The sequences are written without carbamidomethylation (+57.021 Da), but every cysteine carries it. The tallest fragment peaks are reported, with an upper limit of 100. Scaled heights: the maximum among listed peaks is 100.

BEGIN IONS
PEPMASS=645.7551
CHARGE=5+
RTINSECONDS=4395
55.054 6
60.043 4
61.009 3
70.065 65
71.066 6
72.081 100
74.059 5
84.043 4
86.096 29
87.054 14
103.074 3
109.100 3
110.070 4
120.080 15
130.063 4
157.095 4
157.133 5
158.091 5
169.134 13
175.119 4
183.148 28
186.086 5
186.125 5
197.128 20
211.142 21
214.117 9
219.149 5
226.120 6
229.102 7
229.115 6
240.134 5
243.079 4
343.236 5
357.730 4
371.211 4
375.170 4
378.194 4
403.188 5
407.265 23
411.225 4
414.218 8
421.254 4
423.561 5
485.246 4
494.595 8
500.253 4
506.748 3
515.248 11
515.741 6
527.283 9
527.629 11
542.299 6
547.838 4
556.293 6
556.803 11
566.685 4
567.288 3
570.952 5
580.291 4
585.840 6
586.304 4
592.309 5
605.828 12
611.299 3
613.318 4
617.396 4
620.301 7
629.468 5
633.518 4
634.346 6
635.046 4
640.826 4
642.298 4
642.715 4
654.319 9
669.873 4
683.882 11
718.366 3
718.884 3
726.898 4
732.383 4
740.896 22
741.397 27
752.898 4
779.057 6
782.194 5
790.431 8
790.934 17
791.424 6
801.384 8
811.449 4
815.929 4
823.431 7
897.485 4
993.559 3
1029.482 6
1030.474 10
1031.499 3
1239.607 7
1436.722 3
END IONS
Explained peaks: 175.12: y1 +R, 567.29: y5, 654.32: y6 +S, 801.38: y7 +F, 1029.48: y9 +PM, 515.25: y9^2, 1239.61: y11 +PL, 620.30: y11^2, 718.37: y13^2 +PV, 823.43: y15^2 +PI, 500.25: b4, 414.22: b7^2 +LVD, 556.29: b10^2 +VGQ, 605.83: b11^2 +V, 634.35: b12^2 +G, 683.88: b13^2 +V, 740.90: b14^2 +N, 790.43: b15^2 +V, 527.28: b15^3, 993.56: b19^2, 158.09: y1-NH3, 403.19: y4-NH3, 611.30: y11-H2O^2, 732.38: b14-NH3^2, 157.10: int VG, 169.13: int VP-CO, 183.15: int PI-CO, 186.09: int GQ, 186.13: int VN-CO, 197.13: int VP, 211.14: int PI, 214.12: int VN, 407.27: int VPIP, 421.25: int AHLV, 485.25: int YAHL, 586.30: int PLPMF, 617.40: int PIPVPL, 60.04: S immonium, 70.07: P immonium, 72.08: V immonium, 74.06: T immonium, 84.04: Q-NH3 immonium, 86.10: L/I immonium, 87.05: N immonium, 110.07: H immonium, 120.08: F immonium, 741.40: b14^2+i
What it could be:
- KYAHLVDVGQVGVNVPIPVPLPMFSFTGSR (high)
Chemical formula: C150H234N38O39S
Calculated mass: 3223.7216 Da
Share of listed intensity explained: 68%
Bond coverage: 15 of 29
Protein: Methylmalonate-semialdehyde/malonate-semialdehyde dehydrogenase [acylating], mitochondrial (ALDH6A1, Q02252)
Protein positions: 459-488
Protein's organism: Homo sapiens
Order not fixed by the main ion series: K1-H4, L5-D7, V8-Q10, P16-I17, P18-V19, P20-L21, P22-M23, F26-S29

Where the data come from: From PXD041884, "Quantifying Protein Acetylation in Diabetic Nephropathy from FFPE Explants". Sample species: Homo sapiens. Recorded for this sample: material: kidney explant tissue (formalin-fixed paraffin-embedded); clinical group: non-diabetic control. Proteolysis was carried out with trypsin. Mass spectrometer 6550 iFunnel Q-TOF LC/MS, fragmentation CID.